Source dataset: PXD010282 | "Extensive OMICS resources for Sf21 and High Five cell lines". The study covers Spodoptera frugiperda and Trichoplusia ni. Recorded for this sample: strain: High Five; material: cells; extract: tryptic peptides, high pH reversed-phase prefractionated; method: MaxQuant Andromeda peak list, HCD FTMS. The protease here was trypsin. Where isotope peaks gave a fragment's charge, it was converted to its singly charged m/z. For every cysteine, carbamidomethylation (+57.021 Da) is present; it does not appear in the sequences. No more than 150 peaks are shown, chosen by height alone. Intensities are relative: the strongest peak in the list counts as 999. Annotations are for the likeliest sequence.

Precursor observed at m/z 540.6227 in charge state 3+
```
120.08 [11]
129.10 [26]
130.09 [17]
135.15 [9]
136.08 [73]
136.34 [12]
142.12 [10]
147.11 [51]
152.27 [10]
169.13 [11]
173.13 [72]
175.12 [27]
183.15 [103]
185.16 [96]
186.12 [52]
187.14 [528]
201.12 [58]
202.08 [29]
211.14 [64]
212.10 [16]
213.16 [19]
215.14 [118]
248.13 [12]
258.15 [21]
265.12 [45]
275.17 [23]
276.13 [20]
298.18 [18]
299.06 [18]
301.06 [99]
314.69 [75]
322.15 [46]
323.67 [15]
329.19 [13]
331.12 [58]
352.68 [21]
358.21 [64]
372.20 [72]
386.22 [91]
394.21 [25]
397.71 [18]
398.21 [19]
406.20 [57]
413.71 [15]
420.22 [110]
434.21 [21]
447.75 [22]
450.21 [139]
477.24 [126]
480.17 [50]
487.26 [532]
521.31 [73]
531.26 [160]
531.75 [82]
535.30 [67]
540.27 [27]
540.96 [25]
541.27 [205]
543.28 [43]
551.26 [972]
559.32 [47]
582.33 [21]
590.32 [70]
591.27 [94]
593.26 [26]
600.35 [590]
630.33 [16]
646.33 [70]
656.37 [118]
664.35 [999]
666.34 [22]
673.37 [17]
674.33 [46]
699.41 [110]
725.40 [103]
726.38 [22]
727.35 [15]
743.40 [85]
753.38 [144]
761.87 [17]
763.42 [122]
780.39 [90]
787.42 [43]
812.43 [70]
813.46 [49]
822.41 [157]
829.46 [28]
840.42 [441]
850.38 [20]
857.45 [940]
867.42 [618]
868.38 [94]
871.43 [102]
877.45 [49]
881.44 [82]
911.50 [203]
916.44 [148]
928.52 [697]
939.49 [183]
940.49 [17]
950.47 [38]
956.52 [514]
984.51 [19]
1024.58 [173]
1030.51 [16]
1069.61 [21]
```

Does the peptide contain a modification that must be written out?
Yes. To be listed: oxidation on M12.

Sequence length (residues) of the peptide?
Length: 13 residues.

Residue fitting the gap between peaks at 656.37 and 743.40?
The spacing comes out at 87.03. That corresponds to serine (S), residue mass 87.03.

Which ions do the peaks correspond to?
y1 +R at 175.12, y2 +M(ox) at 322.15, y3 +Q at 450.21, y4 +T at 551.26, y4^2 at 276.13, y5 +L at 664.35, y6 +V at 763.42, y7 +N at 877.45, b4 at 543.28, b5 +L at 656.37, b6 +S at 743.40, b6^2 at 372.20, b7 +N at 857.45, b8 +V at 956.52, b9 +L at 1069.61, b9^2 at 535.30, y3-64 at 386.22, y4-64 at 487.26, y5-64 at 600.35, y5-18 at 646.33, y5-18^2 at 323.67, y6-64 at 699.41, y7-64 at 813.46, b6-18 at 725.40, b6-17 at 726.38, b7-17 at 840.42, b7-18^2 at 420.22, b8-17 at 939.49, a7 at 829.46, a8 at 928.52, internal-LS-28 at 173.13, internal-VL-28 at 185.16, internal-LT-28 at 187.14, internal-LS at 201.12, internal-SN at 202.08, internal-VL at 213.16, internal-LT at 215.14

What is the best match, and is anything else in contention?
  KREELSNVLTQM(ox)R (prob. 99%)

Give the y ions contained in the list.
y1, y2, y3, y4, y5, y6 and y7.

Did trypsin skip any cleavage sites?
It contains 2, located after K1 and R2.

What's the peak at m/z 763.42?
The peak at m/z 763.42 is y6: the last 6 residues (VLTQMR), charge 1+.

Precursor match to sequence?
m/z calculated: 540.6226. Resulting error: +0.1 ppm.